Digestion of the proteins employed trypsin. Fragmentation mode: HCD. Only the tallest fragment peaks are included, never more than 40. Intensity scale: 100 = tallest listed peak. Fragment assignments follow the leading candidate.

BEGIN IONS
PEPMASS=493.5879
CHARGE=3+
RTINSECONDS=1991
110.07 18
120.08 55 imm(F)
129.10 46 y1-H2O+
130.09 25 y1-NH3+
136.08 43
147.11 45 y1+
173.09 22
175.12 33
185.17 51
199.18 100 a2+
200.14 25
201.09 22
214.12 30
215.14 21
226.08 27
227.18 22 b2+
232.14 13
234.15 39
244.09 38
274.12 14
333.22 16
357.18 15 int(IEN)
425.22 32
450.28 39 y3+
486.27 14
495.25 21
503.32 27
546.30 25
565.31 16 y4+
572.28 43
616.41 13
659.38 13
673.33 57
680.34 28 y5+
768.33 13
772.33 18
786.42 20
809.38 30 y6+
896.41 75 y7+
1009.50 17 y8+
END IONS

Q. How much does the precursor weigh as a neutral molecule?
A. 1477.742 Da, where the mass equals 3 times (m/z − 1.00728).

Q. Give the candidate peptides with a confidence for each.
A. LIENLSEDDFRK
Match confidence: secure, 99%

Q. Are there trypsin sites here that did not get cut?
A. 1, after R11.

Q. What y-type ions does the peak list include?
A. y1, y3, y4, y5, y6, y7 and y8.

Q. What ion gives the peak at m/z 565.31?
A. m/z 565.31 corresponds to y4+, i.e. the last 4 residues (DFRK), charge 1+.